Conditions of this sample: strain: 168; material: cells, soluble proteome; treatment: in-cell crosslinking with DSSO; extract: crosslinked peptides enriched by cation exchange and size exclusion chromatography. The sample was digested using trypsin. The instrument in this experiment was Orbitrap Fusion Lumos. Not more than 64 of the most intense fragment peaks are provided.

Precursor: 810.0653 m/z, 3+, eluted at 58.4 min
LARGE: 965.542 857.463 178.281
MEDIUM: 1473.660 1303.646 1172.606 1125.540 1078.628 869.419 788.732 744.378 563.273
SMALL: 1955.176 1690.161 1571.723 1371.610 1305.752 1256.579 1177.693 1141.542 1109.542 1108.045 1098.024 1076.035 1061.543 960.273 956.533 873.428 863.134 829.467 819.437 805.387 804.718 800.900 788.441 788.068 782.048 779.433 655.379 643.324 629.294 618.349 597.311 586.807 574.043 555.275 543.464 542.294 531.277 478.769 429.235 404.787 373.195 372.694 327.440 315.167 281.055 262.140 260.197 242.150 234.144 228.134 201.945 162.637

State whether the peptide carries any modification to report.
Yes, as follows: oxidation on M15.

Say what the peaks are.
234.144 -> y2; 1125.540 -> y9; 563.273 -> y9 2+; 1256.579 -> y10; 1371.610 -> y11; 1571.723 -> y13; 597.311 -> b6; 744.378 -> b7; 372.694 -> b7 2+; 857.463 -> b8; 429.235 -> b8 2+; 956.533 -> b9; 478.769 -> b9 2+; 1172.606 -> b11; 586.807 -> b11 2+; 1303.646 -> b12; 1098.024 -> b19 2+; 1141.542 -> b20 2+; 1061.543 -> y9-CH4SO; 531.277 -> y9-CH4SO 2+; 643.324 -> b12-H2O 2+; 829.467 -> a8; 788.732 -> prec-CH4SO 3+

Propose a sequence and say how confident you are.
  RGAPNTFIVTDMPFM[+15.9949]SYHLSK (0.99)

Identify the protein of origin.
3-methyl-2-oxobutanoate hydroxymethyltransferase (panB, P52996), residues 72 to 92.

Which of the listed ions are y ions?
y2, y9, y10, y11 and y13.

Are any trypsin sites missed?
Cleavage was missed after R1, for a total of 1.